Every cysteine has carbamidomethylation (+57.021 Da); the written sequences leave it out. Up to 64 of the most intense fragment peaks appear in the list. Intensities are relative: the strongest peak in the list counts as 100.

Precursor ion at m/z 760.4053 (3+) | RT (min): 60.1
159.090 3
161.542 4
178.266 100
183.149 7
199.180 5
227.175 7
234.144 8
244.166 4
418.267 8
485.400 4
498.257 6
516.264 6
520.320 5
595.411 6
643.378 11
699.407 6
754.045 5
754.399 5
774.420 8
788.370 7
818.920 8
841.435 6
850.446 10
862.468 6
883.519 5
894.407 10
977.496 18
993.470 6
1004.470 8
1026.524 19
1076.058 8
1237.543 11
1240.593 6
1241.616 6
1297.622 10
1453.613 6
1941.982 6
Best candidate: KVADALTLAVGHVDDMPQALSK
Confidence: 99%
Not ruled out: none found
PTMs: none
Calculated mass: 2278.1991 Da
Mass error: -2.2 ppm
Cleavages seen: 12 of 21
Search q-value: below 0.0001
From protein: Hemoglobin subunit alpha (HBA, P63111)
Protein positions: 62-83
Neutral mass: 2278.194 Da
Ions assigned: 1026.524 is y20++, 643.378 is y6, 1297.622 is y12, 234.144 is y2, 1004.470 is y9, 774.420 is y7, 418.267 is y4, 818.920 is b16++, 1076.058 is y21++, 1240.593 is y11, 841.435 is y16++, 699.407 is b7, 883.519 is b9, 754.399 is precursor-H2O+++

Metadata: Experimental condition: organism: Papio (baboon). Proteins were proteolysed with trypsin. The instrument in this experiment was Orbitrap Fusion Lumos; ions were fragmented by HCD.